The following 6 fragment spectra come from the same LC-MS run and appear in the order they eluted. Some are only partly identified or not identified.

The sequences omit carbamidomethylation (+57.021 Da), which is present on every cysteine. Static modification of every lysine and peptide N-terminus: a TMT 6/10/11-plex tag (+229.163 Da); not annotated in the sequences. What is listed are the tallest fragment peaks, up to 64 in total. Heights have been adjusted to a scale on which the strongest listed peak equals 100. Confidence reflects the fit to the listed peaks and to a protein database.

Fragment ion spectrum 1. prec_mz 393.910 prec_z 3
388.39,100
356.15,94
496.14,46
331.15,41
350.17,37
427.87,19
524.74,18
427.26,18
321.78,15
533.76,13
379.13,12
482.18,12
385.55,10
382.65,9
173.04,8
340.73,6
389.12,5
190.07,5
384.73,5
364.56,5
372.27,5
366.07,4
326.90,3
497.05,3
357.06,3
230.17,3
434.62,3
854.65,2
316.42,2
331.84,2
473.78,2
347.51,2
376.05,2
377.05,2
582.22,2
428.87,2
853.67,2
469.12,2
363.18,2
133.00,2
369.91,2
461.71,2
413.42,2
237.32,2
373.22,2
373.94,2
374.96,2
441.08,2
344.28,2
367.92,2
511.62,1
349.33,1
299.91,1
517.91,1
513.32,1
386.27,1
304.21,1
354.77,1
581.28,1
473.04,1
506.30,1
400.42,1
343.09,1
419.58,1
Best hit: RVLIAAHGN
Assignment confidence: good, 95%
Chemical formula: C49[13C]4H91N16[15N]O13
Monoisotopic mass: 1178.7087 Da
Bonds covered: 5 of 8
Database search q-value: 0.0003
Annotation:
190.07: y2 +GN
469.12: y5 +AAH
582.22: y6 +I
356.15: b4++
853.67: b6 +AA
427.26: b6++
496.14: b7++ +H
331.15: b7+++
524.74: b8++ +G
350.17: b8+++
173.04: y2-NH3
382.65: b5-H2O++

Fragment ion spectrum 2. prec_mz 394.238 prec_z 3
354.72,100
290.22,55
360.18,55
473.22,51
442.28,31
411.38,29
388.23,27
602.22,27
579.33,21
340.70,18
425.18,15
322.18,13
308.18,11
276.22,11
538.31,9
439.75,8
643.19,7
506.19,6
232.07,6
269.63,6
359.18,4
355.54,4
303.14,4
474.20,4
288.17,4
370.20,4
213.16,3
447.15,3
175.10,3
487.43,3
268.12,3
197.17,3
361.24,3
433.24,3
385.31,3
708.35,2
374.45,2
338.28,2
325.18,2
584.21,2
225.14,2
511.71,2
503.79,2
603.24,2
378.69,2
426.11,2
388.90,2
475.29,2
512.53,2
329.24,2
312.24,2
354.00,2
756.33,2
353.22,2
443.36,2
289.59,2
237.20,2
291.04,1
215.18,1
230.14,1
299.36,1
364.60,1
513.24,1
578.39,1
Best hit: VLHELGAGR
Assignment confidence: firm, 99%
Chemical formula: C49[13C]4H90N15[15N]O14
Monoisotopic mass: 1179.6927 Da
Bonds covered: 7 of 8
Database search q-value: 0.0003
From protein: Thymidine phosphorylase (TYMP, P19971)
Position in protein: 400-408
Annotation:
175.10: y1 +R
232.07: y2 +G
303.14: y3 +A
360.18: y4 +G
473.22: y5 +L
602.22: y6 +E
370.20: y7++ +H
442.28: b2 +VL
579.33: b3 +H
290.22: b3++
708.35: b4 +E
354.72: b4++
411.38: b5++ +L
439.75: b6++ +G
503.79: b8++ +AG
388.23: parent-H2O+++
361.24: y4 M+1
443.36: b2 M+1
474.20: y5 M+1
603.24: y6 M+1

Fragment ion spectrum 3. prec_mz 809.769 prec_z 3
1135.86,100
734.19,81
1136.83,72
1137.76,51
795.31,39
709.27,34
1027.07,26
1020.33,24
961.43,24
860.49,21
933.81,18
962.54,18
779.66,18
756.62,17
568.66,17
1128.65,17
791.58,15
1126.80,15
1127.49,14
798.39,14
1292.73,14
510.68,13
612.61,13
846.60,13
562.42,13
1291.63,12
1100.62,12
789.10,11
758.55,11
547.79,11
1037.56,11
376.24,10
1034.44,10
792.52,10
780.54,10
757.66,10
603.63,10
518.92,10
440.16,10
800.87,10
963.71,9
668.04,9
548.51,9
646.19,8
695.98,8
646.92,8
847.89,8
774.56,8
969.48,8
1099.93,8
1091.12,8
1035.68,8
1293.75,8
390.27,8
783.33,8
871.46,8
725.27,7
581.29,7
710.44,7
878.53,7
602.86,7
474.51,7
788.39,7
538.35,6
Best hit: CTAFHDNEETFLKK
Assignment confidence: firm, 99%
Chemical formula: C100[13C]12H174N23[15N]3O31S
Monoisotopic mass: 2426.2873 Da
Bonds covered: 10 of 13
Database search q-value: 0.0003
From protein: Albumin (ALB, P02768)
Position in protein: 148-161
Annotation:
376.24: y1 +K
846.60: y3 +LK
612.61: y6++ +ETF
734.19: y8++ +NE
933.81: y11++ +FHD
969.48: y12++ +A
390.27: b1 +C
562.42: b3 +TA
709.27: b4 +F
961.43: b6 +HD
538.35: b7++ +N
602.86: b8++ +E
847.89: b12++
791.58: y9++ or b11++
710.44: b4 M+1
962.54: b6 M+1

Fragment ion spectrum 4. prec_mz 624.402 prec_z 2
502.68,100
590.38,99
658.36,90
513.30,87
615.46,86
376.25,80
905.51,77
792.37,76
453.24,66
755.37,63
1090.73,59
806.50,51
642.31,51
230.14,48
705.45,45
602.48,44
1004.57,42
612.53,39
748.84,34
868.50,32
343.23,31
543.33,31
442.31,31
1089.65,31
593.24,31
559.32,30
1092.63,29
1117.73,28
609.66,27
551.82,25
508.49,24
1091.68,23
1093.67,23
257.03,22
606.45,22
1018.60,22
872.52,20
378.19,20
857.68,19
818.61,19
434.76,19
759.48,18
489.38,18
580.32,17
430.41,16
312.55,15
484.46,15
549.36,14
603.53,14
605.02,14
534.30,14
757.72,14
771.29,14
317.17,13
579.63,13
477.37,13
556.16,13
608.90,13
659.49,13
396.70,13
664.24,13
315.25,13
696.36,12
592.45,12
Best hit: LVTDLTK
Assignment confidence: fair, 80%
Annotation:
376.25: y1 +K
477.37: y2 +T
590.38: y3 +L
705.45: y4 +D
806.50: y5 +T
905.51: y6 +V
453.24: y6++
343.23: b1 +L
442.31: b2 +V
543.33: b3 +T
658.36: b4 +D
872.52: b6 +LT
315.25: a1
615.46: parent-H2O++
659.49: b4 M+1

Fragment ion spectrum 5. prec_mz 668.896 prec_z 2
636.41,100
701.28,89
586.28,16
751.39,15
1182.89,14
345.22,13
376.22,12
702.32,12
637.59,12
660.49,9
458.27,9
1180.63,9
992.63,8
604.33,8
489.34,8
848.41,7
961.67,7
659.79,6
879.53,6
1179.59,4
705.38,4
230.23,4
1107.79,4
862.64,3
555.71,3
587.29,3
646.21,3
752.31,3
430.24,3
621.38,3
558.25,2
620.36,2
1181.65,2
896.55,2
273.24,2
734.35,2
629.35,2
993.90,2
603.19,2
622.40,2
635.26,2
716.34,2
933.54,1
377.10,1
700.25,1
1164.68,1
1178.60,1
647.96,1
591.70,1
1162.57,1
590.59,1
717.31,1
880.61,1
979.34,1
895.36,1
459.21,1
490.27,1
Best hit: DLQN[+0.9840]FLK
Assignment confidence: firm, 98%
Chemical formula: C56[13C]8H103N11[15N]2O17
Monoisotopic mass: 1335.7804 Da
Bonds covered: 6 of 6
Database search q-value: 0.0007
From protein: Protein S100-A9 (S100A9, P06702)
Position in protein: 44-50
Annotation:
376.22: y1 +K
489.34: y2 +L
636.41: y3 +F
751.39: y4 +N[+0.9840]
879.53: y5 +Q
992.63: y6 +L
345.22: b1 +D
458.27: b2 +L
586.28: b3 +Q
701.28: b4 +N[+0.9840]
848.41: b5 +F
961.67: b6 +L
430.24: a2
558.25: a3
659.79: parent-H2O++
377.10: y1 M+1
459.21: b2 M+1
490.27: y2 M+1
587.29: b3 M+1
637.59: y3 M+1
702.32: b4 M+1
752.31: y4 M+1
880.61: y5 M+1

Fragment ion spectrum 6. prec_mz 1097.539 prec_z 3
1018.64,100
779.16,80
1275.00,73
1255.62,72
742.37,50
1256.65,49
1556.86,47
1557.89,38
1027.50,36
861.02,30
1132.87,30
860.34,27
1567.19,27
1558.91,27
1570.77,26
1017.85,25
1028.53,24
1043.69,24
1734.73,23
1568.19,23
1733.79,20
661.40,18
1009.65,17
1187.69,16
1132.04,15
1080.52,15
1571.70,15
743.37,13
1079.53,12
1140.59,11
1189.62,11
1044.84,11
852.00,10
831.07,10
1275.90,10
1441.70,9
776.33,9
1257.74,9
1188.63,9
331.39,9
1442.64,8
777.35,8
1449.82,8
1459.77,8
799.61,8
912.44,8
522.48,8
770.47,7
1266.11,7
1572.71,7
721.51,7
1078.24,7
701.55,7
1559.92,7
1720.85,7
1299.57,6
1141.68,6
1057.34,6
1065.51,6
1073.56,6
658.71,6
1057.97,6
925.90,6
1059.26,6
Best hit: YSFDGLDLDWEYPGSQGSPAVDKER as its M+1 isotope
Assignment confidence: firm, 98%
Chemical formula: C142[13C]8H219N33[15N]2O48
Monoisotopic mass: 3288.5981 Da
Bonds covered: 15 of 24
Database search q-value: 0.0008
From protein: Chitotriosidase-1 (CHIT1, Q13231)
Position in protein: 130-154
Annotation:
661.40: y3 +KER
331.39: y3++
776.33: y4 +D
1043.69: y7 +PAV
522.48: y7++
1187.69: y9 +GS
1459.77: y12 +GSQ
1556.86: y13 +P
779.16: y13++
860.34: y14++ +Y
1017.85: y16++ +WE
1132.04: y18++ +LD
1189.62: y19++ +D
831.07: y20+++ +L
1275.00: y21++ +G
742.37: b4
912.44: b6 +GL
1027.50: b7 +D
1140.59: b8 +L
1255.62: b9 +D
1441.70: b10 +W
1570.77: b11 +E
1733.79: b12 +Y
1080.52: b17++
743.37: b4 M+1
1028.53: b7 M+1
1044.84: y7 M+1
1141.68: b8 M+1
1188.63: y9 M+1
1256.65: b9 M+1
1442.64: b10 M+1
1557.89: y13 M+1
1571.70: b11 M+1
1734.73: b12 M+1

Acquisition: Organism of origin: Homo sapiens. The sample: material: bronchoalveolar lavage fluid supernatant; mixed groups: active TB pretreatment and end of treatment in one TMT set; extract: albumin and IgG depleted, C18 StageTip fractionated peptides; fraction: fraction 5. Proteins were digested with trypsin. The peptide ions were fragmented by CID; the mass spectrometer was Orbitrap Fusion Lumos. Low-resolution MS/MS; allow 0.5 m/z on fragment masses.